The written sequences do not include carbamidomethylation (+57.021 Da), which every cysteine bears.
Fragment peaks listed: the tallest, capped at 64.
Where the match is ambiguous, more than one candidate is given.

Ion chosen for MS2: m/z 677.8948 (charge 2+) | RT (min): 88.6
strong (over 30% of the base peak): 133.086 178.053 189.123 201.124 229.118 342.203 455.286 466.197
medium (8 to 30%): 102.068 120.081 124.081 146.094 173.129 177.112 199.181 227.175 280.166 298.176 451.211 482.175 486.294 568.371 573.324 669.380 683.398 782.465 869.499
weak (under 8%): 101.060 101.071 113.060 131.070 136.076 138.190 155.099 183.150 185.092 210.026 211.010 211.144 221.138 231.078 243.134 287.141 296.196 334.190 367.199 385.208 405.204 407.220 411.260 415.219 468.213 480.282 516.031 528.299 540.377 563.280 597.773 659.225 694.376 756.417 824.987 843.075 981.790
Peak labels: b3 (342.20) | a2 (201.12) | b2 (229.12) | b4 (455.29) | y2 (189.12) | int SPL-H2O (280.17) | y5 (486.29) | int SPL (298.18) | int IL (227.18) | b5 (568.37) | b8 (869.50) | b7 (782.47) | p-NH3²⁺ (669.38) | y6 (573.32) | int IL-CO (199.18) | b6 (683.40) | int PL-CO (183.15) | int LDVS (415.22) | int SPLS (385.21) | int PLSL (411.26) | a5 (540.38) | int SP (185.09) | int PL (211.14)
First choice: DILLLDVSPLSLG (99%)
Modified residues: none
Formula: C62H107N13O20
Precursor mass error: -0.4 ppm
Intensity explained: 54%
Backbone bonds with an ion: 8 of 12

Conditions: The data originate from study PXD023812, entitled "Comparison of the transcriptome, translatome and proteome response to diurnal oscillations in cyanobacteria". The sample analysed here came from Synechocystis sp. PCC 6803 substr. GT-I. Experimental condition: strain: PCC 6803 substrain GT-I; material: cells; medium: BG-11; setting: turbidostat photobioreactor, artificial day-night light regime, 7% CO2. The protease used was trypsin. How were the spectra acquired? On Q Exactive HF, using HCD.